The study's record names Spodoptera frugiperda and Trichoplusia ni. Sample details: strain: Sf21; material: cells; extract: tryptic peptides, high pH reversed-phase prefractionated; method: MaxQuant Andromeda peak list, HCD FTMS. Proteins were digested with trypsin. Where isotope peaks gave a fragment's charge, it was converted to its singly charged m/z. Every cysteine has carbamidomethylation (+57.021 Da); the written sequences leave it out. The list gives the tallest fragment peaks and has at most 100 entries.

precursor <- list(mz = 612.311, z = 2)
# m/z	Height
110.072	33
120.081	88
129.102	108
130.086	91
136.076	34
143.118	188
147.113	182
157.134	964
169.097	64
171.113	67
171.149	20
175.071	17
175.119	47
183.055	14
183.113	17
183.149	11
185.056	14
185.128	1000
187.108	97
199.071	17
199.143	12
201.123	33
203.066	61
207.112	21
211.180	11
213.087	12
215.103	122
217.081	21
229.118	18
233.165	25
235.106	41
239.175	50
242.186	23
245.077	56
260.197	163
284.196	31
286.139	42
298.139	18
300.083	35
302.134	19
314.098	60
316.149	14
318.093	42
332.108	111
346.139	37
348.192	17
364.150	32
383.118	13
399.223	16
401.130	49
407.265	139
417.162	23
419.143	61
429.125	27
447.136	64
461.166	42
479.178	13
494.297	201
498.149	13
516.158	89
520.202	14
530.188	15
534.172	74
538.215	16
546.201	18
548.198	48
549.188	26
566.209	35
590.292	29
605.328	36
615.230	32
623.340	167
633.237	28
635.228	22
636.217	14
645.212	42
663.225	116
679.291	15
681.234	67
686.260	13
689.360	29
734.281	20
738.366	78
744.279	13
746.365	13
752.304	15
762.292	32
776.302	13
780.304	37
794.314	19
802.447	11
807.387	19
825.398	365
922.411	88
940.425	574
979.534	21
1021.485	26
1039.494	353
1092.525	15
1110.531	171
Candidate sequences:
* LAVDSDESFIK - almost certain
Molecular formula: C54H86N12O20
Explained intensity: 80%
Cleavages seen: 10 of 10
Order not shown by the fragments: none
Fragment ions:
m/z 120.081: immonium F
m/z 129.102: y1-H2O
m/z 130.086: y1-NH3
m/z 143.118: AV-CO internal
m/z 147.113: y1
m/z 157.134: a2
m/z 171.113: AV internal
m/z 175.071: DS-CO internal
m/z 185.056: DS-H2O internal
m/z 185.128: b2
m/z 187.108: VD-CO internal
m/z 199.071: ES-H2O internal
m/z 203.066: DS internal
m/z 207.112: SF-CO internal
m/z 215.103: VD internal
m/z 217.081: ES internal
m/z 235.106: SF internal
m/z 242.186: y2-H2O
m/z 245.077: DE internal
m/z 260.197: y2
m/z 284.196: b3
m/z 286.139: AVD internal
m/z 300.083: DSD-H2O internal
m/z 302.134: VDS internal
m/z 314.098: SDE-H2O internal
m/z 318.093: DSD internal
m/z 332.108: SDE internal
m/z 346.139: ESF-H2O internal
m/z 348.192: SFI internal
m/z 364.150: ESF internal
m/z 399.223: b4
m/z 407.265: y3
m/z 417.162: VDSD internal
m/z 419.143: SDES internal
m/z 447.136: DSDE internal
m/z 479.178: DESF internal
m/z 494.297: y4
m/z 605.328: y5-H2O
m/z 623.340: y5
m/z 738.366: y6
m/z 807.387: y7-H2O
m/z 825.398: y7
m/z 922.411: y8-H2O
m/z 940.425: y8
m/z 1021.485: y9-H2O
m/z 1039.494: y9
m/z 1092.525: y10-H2O
m/z 1110.531: y10